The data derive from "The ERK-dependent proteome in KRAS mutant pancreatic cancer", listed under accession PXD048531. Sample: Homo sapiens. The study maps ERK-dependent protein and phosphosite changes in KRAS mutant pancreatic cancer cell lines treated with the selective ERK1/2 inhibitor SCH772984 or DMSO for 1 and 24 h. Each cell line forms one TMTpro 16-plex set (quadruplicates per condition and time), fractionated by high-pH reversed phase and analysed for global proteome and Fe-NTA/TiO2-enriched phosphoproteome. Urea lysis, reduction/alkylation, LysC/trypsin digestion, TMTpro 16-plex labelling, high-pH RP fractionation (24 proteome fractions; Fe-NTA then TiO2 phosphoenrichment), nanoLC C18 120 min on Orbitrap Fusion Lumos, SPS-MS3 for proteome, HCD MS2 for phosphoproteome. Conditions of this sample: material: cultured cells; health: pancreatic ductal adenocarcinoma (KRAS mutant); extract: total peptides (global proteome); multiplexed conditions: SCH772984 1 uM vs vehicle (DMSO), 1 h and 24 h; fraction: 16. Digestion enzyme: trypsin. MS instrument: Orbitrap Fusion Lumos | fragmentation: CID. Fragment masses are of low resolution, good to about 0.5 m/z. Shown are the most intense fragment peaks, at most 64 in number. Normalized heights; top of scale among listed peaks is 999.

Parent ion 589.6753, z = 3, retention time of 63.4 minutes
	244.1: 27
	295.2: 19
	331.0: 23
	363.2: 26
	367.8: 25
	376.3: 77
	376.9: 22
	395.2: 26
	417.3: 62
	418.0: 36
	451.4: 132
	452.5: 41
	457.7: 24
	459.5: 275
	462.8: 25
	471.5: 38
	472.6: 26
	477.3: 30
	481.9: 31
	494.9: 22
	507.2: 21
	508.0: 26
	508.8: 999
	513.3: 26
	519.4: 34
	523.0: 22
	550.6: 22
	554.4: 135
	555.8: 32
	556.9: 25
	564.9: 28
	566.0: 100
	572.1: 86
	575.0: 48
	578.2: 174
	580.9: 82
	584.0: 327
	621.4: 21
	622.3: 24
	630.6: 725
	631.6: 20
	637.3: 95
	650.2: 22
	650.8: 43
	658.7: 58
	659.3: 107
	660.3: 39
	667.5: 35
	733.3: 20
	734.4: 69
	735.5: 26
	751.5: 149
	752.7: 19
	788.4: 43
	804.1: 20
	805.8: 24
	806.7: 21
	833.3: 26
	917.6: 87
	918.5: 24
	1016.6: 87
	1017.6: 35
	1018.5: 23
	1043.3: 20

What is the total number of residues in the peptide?
Residues: 10.

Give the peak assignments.
- 451.4: y1
- 452.5: y1 13C
- 459.5: b5 2+
- 508.8: b6 2+
- 519.4: a2
- 554.4: y7 2+
- 566.0: b7 2+
- 584.0: prec-H2O 3+
- 630.6: b8 2+
- 637.3: y3
- 659.3: b9 2+
- 734.4: y4-NH3
- 735.5: y4-NH3 13C
- 751.5: y4
- 752.7: y4 13C
- 788.4: b4
- 917.6: b5
- 918.5: b5 13C
- 1016.6: b6
- 1017.6: b6 13C

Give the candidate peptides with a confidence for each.
[+304.2071]-IEIQEVNEGK[+304.2071]
How sure: 99%

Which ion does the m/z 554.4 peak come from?
What appears at m/z 554.4 is y7 2+, namely the last 7 residues (QEVNEGK), charge 2+.

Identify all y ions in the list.
y1, y3, y4 and y7.

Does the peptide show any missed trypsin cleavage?
Missed cleavages: none.